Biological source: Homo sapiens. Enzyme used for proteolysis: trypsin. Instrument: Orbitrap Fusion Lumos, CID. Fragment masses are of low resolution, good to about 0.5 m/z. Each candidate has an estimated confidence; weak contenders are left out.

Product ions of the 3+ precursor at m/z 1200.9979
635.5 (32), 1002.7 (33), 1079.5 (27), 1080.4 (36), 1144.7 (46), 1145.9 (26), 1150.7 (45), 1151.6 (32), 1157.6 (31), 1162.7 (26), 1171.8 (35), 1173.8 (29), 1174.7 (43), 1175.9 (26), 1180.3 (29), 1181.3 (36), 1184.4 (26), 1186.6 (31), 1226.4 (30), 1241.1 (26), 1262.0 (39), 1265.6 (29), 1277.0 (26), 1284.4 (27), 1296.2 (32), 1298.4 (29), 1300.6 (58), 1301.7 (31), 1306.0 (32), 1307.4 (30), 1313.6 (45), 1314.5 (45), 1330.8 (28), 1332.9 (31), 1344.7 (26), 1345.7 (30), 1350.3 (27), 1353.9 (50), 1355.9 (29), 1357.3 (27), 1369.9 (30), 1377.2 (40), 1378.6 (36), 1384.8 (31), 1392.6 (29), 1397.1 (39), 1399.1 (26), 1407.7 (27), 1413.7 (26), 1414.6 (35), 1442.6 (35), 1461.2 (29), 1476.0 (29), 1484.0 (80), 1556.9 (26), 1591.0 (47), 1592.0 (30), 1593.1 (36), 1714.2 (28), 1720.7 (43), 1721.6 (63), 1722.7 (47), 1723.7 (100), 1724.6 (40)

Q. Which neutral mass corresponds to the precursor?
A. 3599.972 Da. Working: subtract the proton mass 1.00728 from the m/z, then multiply by 3.

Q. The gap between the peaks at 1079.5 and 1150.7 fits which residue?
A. gap=71.2; residue=alanine (A); residue mass=71.0

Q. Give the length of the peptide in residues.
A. Its length is 27 residues.

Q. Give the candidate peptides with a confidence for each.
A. (tmtpro)-LASQANIAQVLAELK(tmtpro)EYATEVDVDFVR
Confidence: 99%
Competing matches: n/a

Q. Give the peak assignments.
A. 635.5 [y5], 1002.7 [b7], 1079.5 [y9], 1080.4 [b15++], 1144.7 [b16++], 1150.7 [y10], 1151.6 [y10 iso1], 1226.4 [b17++], 1262.0 [b18++], 1300.6 [b10 or y20++], 1313.6 [y11], 1314.5 [y11 iso1], 1377.2 [b20++], 1413.7 [b11 or y22++], 1442.6 [y12], 1484.0 [b22++], 1556.9 [y25++], 1591.0 [b24++], 1714.2 [b26++]

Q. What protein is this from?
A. AP-1 complex subunit beta-1 (AP1B1, Q10567), residues 345 to 371; number of other genes with the same peptide: 1.

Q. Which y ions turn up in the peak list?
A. y5, y9, y10, y11, y12 and y25.